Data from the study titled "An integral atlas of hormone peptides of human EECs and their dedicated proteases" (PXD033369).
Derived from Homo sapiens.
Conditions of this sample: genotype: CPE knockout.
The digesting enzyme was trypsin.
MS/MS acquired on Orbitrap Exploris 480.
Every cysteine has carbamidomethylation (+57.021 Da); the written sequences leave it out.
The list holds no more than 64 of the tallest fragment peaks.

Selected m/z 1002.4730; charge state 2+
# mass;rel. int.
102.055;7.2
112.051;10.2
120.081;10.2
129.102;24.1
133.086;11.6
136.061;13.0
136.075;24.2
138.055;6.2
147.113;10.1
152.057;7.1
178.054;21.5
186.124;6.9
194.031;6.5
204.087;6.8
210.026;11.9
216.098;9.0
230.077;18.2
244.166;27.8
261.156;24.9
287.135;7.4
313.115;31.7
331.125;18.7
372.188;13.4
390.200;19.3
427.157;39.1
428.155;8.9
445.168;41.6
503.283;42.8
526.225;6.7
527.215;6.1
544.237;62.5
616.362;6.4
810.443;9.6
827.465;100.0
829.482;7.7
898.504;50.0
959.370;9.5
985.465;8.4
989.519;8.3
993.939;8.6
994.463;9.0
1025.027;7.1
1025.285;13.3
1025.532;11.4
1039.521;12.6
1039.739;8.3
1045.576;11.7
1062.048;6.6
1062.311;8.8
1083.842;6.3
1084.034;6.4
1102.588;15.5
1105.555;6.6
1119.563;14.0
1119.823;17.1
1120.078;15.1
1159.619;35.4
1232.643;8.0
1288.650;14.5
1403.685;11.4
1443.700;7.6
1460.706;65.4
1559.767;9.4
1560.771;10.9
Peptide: [+43.0058]-DATNVGDEGGFAPNILENK
Conf.: probable, 85%
Alternative assignments: none of these [outside chance, 15%]
Modifications: carbamylation on the N-terminus
Elemental formula: C84H130N24O33
Calculated mass: 2002.9232 Da
Share of listed intensity explained: 68%
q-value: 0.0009
Taxon: Homo sapiens
Interpreted peaks:
y1 147.113
y2 261.156
y3 390.200
y4 503.283
y5 616.362
y7 827.465
y8 898.504
y9 1045.576
y10 1102.588
y11 1159.619
y12 1288.650
y13 1403.685
y14 1460.706
y15 1559.767
b2 230.077
b3 331.125
b4 445.168
b5 544.237
b10 959.370
y1-H2O 129.102
y3-H2O 372.188
y7-NH3 810.443
b3-H2O 313.115
b4-H2O 427.157
b5-H2O 526.225
b5-NH3 527.215
internal TN 216.098
internal ATN 287.135
immonium E 102.055
immonium F 120.081
y15 iso1 1560.771